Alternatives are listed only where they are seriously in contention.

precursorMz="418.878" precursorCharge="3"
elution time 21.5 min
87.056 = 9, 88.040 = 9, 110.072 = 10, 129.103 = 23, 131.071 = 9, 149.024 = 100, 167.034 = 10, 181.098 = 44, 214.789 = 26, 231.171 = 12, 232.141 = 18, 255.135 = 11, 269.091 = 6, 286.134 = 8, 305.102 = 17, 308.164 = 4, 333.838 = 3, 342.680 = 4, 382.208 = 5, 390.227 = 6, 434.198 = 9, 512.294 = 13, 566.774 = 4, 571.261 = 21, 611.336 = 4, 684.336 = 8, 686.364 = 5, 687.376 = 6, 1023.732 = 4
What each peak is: a1 at 87.06; Imm-D at 88.04; Imm-H at 110.07; y2 at 232.14; y5++ at 286.13; y6++ at 342.68; y4 at 434.20; y5 at 571.26; y6 at 684.34
Matches:
1. NGTGQIIHSDGR, good, 90%
Chemical formula: C50H83N19O19 | Monoisotopic mass: 1253.6113 Da | Intensity explained: 24% | Backbone bonds with an ion: 4 of 11 | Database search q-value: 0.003 | Taxon: Plasmodium falciparum | Order not fixed by the main ion series: N1-I6, S9-D10, G11-R12

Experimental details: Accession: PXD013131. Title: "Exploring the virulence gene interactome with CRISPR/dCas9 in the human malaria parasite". The material is from Plasmodium falciparum 3D7. The proteins were cleaved with trypsin. Fragmentation was carried out by HCD, with Q Exactive HF-X as the instrument.